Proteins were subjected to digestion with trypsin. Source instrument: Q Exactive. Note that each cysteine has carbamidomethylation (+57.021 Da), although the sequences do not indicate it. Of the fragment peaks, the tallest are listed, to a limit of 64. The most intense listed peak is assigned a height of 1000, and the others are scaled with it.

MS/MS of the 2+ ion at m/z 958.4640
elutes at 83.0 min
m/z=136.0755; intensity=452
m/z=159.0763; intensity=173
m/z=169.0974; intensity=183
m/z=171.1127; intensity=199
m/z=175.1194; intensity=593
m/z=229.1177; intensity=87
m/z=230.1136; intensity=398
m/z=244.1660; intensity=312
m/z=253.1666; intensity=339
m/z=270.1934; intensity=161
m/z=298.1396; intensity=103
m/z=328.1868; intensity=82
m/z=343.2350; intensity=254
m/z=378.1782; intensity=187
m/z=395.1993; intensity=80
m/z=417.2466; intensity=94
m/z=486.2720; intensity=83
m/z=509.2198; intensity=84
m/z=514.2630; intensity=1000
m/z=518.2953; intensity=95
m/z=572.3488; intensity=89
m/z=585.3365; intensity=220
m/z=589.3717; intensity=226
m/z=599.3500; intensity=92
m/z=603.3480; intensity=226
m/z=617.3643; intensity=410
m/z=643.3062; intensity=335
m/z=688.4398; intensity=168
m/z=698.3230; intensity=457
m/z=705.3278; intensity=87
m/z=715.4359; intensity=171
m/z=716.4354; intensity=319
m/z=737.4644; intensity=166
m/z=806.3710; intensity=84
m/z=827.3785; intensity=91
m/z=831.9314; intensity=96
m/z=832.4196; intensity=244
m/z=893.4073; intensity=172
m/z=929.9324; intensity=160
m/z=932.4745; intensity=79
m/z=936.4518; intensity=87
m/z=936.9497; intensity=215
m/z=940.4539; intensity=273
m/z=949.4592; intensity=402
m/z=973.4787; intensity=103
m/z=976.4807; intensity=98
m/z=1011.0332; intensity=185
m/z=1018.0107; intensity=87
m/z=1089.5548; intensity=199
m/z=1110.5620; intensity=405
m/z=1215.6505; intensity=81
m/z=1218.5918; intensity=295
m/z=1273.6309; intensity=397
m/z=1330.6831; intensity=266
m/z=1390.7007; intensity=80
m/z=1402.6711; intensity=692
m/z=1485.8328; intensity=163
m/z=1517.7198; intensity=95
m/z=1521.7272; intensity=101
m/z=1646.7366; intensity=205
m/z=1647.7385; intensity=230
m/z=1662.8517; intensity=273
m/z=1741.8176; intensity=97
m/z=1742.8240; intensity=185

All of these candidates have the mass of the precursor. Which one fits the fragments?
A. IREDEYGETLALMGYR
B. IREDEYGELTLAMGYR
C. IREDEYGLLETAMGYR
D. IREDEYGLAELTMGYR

C
The b and y ion matches total 14 for A, 14 for B, 20 for C and 16 for D.

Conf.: 0.99
Identified fragments:
ion	m/z
imm. Y	136.0755
internal GL	171.1127
y1	175.1194
b2-NH3	253.1666
b2	270.1934
y3-NH3	378.1782
y3	395.1993
a4	486.2720
y4-NH3	509.2198
b4	514.2630
b5	643.3062
y6	698.3230
b6	806.3710
y7	827.3785
y15-NH3++	893.4073
y8	940.4539
parent-H2O++	949.4592
b8	976.4807
b9	1089.5548
y10	1110.5620
b10	1218.5918
y11	1273.6309
b12	1390.7007
y12	1402.6711
y13	1517.7198
b13	1521.7272
y14	1646.7366
y14 isotope	1647.7385
b15	1741.8176
b15 isotope	1742.8240